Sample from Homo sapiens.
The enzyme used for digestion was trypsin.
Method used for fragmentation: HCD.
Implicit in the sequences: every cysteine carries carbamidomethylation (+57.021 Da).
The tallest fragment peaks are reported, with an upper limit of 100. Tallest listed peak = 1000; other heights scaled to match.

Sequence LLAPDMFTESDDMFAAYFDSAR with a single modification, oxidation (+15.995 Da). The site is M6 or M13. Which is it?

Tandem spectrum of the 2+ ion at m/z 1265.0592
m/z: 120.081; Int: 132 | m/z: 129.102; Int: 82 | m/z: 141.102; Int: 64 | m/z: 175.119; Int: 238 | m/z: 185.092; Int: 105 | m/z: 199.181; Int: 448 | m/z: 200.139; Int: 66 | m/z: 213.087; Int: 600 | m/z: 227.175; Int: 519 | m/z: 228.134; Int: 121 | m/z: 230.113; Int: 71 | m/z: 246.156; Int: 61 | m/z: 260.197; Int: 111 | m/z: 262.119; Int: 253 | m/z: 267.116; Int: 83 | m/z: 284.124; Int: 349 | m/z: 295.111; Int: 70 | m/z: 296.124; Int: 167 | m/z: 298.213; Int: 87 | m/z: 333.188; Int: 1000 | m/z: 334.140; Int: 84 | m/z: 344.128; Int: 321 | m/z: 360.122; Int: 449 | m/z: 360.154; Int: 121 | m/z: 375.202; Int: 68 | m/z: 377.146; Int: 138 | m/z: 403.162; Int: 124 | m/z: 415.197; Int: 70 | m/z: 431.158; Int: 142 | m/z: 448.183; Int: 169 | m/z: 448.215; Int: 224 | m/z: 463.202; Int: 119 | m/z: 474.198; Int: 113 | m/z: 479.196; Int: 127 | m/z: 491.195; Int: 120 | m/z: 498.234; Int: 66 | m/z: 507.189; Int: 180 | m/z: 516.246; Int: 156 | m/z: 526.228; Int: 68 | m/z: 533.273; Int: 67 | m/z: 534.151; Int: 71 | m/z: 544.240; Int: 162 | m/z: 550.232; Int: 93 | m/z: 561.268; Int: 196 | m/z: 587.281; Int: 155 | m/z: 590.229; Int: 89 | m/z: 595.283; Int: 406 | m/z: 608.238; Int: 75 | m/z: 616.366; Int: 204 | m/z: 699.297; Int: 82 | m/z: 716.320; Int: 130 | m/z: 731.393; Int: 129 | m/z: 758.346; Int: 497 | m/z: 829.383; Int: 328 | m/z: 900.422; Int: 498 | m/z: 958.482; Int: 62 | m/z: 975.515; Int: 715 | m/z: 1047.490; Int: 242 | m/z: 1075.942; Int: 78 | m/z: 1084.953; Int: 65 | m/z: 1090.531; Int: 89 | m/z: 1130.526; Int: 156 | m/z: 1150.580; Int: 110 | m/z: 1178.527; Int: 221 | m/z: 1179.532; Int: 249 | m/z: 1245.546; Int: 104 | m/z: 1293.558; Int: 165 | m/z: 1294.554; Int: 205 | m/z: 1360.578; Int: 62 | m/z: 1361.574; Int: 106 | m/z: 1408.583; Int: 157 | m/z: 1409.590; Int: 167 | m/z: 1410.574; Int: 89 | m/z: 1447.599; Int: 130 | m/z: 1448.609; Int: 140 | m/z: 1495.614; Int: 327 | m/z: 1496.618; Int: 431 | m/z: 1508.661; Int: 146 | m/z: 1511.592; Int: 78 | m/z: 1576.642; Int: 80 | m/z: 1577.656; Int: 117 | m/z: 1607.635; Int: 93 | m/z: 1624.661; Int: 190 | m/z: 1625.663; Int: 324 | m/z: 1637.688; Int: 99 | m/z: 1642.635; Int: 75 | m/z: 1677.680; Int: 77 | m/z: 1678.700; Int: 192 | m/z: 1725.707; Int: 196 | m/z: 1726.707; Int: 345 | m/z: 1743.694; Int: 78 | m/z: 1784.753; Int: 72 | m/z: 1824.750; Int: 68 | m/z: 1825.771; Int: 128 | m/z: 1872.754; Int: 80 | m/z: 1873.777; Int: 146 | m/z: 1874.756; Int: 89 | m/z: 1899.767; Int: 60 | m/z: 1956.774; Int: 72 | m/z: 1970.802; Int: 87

The modification is on M6: LLAPDM(+15.99)FTESDDMFAAYFDSAR. Compatible with y10 at 1178.527, y13 at 1495.614 and y15 at 1725.707: M6. Not compatible: M13.

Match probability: 99%
Ions assigned:
- 333.19: y3
- 227.18: b2
- 900.42: y8
- 758.35: y6
- 360.12: PDM(+15.99) internal
- 199.18: a2
- 1496.62: y13+i
- 595.28: y5
- 284.12: APD internal
- 1726.71: y15+i
- 829.38: y7
- 1495.61: y13
- 1625.66: y14+i
- 1179.53: y10+i
- 1047.49: y9
- 175.12: y1
- 448.22: y4
- 1178.53: y10
- 1294.55: y11+i
- 1725.71: y15
- 1624.66: y14
- 507.19: PDM(+15.99)F internal
- 1409.59: y12+i
- 1293.56: y11
- 1408.58: y12
- 431.16: APDM(+15.99) internal
- 120.08: Imm-F
- 1607.64: y14-NH3
- 298.21: b3
- 608.24: PDM(+15.99)FT internal
- 246.16: y2
Apparently also in the isolation window: ADFNLADFECEEDPFDNLELK, charge 2, m/z 1266.06; its peaks: y2 260.20, b3 334.14, b4 448.18, b5 561.27, y5 616.37, y6 731.39, y8 975.52, y12 1508.66